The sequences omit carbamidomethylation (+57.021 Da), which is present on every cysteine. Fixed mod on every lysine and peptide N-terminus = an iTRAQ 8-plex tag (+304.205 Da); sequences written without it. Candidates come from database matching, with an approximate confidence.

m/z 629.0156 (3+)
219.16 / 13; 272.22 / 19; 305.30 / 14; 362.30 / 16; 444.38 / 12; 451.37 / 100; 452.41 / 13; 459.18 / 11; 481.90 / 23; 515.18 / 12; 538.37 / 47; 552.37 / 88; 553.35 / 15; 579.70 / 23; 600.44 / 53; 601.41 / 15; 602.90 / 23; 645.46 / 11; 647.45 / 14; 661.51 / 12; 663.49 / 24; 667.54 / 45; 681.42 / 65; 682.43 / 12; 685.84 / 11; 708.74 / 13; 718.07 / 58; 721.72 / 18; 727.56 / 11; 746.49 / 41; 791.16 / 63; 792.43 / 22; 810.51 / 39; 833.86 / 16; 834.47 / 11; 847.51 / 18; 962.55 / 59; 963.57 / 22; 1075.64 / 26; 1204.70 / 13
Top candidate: GPSTVTDLEETK (confidence 99%)
Modifications: only the fixed ones | Calculated monoisotopic mass: 1884.0301 Da | Precursor mass error: -2.7 ppm | Neutral mass: 1884.025 Da | Order taken from the database: S3-T4
Explained peaks:
451.37  y1
552.37  y2
681.42  y3
810.51  y4
362.30  b1
459.18  b2
647.45  b4
746.49  b5
847.51  b6
962.55  b7
481.90  b7 2+
1075.64  b8
538.37  b8 2+
1204.70  b9
602.90  b9 2+
667.54  b10 2+
718.07  b11 2+
663.49  y3-H2O
792.43  y4-H2O
661.51  y9-H2O 2+
452.41  y1 isotope
553.35  y2 isotope
682.43  y3 isotope
963.57  b7 isotope

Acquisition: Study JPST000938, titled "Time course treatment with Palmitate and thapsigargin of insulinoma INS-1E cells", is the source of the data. The biological source of the sample is Rattus rattus. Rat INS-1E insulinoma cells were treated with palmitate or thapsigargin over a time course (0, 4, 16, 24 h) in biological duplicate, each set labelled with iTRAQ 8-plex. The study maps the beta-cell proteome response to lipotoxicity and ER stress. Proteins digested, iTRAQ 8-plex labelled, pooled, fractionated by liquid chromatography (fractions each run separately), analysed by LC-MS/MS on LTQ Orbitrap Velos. The sample: material: INS-1E insulinoma cells; strain: INS-1E. Cleaved with trypsin. Instrument: LTQ Orbitrap Velos, CID. MS2 resolution: low (0.5 m/z tolerance).